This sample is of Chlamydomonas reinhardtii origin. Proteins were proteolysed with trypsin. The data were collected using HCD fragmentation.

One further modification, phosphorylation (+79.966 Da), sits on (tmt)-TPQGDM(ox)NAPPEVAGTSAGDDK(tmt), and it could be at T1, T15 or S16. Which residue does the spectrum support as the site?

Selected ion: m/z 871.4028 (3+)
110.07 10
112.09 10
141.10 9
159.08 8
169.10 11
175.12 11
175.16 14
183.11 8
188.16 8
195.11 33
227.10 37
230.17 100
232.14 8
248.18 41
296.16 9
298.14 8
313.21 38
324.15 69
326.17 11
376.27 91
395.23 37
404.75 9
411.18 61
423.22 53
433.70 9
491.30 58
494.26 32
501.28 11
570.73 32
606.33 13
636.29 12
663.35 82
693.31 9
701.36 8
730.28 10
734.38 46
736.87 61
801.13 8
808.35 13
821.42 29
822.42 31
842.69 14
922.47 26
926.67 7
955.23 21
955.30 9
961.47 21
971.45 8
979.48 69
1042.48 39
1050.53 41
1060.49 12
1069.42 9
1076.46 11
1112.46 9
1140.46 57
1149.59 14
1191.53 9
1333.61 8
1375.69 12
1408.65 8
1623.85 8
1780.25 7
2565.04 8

It sits on T1: (tmt)-T(ph)PQGDM(ox)NAPPEVAGTSAGDDK(tmt). Ion(s) b1 at 411.18, y13^2 at 736.87 and y8 at 979.48: match for T1, no match for T15. There is a fit between b1 at 411.18, y13^2 at 736.87 and y8 at 979.48 and T1, and none between b1 at 411.18, y13^2 at 736.87 and y8 at 979.48 and S16.

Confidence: almost certain, 99%
Explained peaks:
| m/z | ion |
|---|---|
| 230.17 | intact tag |
| 376.27 | y1 |
| 663.35 | y4 |
| 324.15 | internal PPE |
| 979.48 | y8 |
| 736.87 | y13^2 |
| 411.18 | b1 |
| 491.30 | y2 |
| 1140.46 | b8 |
| 423.22 | internal PPEV |
| 734.38 | y5 |
| 1050.53 | y9 |
| 1042.48 | b8-H3PO4 |
| 227.10 | internal PE |
| 195.11 | internal PP |
| 494.26 | internal PPEVA |
| 821.42 | y6 |
| 922.47 | y7 |
| 961.47 | y8-H2O |
| 1149.59 | y10 |
| 808.35 | b5 |
| 606.33 | y3 |
| 1375.69 | y12 |
| 636.29 | b3 |
| 1076.46 | b8-CH4SO |
| 169.10 | internal AP |
| 326.17 | internal PEV |
| 1112.46 | a8 |
| 1069.42 | b7 |
| 141.10 | internal AP-CO |
| 693.31 | b4 |
| 971.45 | b7-H3PO4 |
| 159.08 | internal GT |